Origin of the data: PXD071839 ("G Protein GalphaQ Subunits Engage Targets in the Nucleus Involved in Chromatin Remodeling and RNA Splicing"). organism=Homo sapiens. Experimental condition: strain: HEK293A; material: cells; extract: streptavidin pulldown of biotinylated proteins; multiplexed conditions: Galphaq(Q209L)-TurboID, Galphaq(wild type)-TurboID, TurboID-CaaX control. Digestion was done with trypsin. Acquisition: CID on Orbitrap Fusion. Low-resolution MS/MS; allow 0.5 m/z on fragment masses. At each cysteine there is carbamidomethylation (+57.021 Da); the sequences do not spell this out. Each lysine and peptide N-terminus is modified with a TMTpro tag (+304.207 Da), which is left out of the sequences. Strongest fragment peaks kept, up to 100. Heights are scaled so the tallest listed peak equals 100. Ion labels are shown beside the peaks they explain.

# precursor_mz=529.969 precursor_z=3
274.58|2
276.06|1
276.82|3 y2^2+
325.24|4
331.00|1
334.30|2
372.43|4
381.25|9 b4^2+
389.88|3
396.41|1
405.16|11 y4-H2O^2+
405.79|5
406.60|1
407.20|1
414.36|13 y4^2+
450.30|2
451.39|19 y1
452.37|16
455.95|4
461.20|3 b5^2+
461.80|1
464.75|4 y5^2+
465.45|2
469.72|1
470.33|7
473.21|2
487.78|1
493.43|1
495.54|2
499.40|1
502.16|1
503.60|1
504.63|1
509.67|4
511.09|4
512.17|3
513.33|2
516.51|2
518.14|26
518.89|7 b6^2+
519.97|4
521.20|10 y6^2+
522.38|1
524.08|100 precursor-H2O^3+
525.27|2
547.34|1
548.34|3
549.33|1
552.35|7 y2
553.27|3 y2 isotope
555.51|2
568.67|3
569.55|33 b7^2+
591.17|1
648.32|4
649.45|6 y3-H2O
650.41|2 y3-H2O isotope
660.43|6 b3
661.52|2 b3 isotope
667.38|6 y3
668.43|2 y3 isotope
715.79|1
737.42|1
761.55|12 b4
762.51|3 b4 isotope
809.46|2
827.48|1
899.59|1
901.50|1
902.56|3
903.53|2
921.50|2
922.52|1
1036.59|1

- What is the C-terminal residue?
  K, lysine.

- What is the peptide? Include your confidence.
  LELTCDTK (prob. 99%)

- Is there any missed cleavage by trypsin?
  It has none.

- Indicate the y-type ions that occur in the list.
  y1, y2, y3, y4, y5 and y6.